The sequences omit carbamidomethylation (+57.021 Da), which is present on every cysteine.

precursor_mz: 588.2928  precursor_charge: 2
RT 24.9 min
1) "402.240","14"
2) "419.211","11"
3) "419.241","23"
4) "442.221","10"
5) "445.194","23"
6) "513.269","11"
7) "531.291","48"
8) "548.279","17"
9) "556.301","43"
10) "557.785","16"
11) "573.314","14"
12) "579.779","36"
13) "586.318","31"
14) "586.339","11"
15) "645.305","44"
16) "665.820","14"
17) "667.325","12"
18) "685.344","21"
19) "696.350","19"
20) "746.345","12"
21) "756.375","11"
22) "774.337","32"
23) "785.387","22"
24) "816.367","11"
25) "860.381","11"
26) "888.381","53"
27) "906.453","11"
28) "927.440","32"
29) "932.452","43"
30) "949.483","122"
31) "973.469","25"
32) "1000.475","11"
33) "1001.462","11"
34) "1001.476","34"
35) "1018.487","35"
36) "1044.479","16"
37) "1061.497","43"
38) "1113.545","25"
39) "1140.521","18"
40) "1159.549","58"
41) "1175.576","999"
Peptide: PEFRDENIR
Confidence in the match: 0.99
Mods: none; Calculated mass: 1174.5731 Da; Precursor mass error: -1.7 ppm; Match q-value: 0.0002; Protein's organism: Escherichia coli; Measured neutral mass: 1174.571 Da; Order not shown by the fragments: P1-E2, F3-D5
Assigned peaks: 402.240 = y3+ | 513.269 = y4-H2O+ | 531.291 = y4+ | 579.779 = precursor-NH3++ | 645.305 = b5+ | 746.345 = a6+ | 774.337 = b6+ | 785.387 = y6-NH3+ | 860.381 = a7+ | 888.381 = b7+ | 932.452 = y7-NH3+ | 949.483 = y7+ | 973.469 = a8+ | 1001.462 = b8+ | 1061.497 = y8-NH3+ | 1175.576 = precursor+

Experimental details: The study's record names Saccharomyces cerevisiae and Escherichia coli str. K-12 substr. W3110. Sample details: extract: newly synthesised protein eluate (amino acid-blocked streptavidin beads). Cleaved with trypsin. MS instrument: Bruker Daltonics timsTOF series.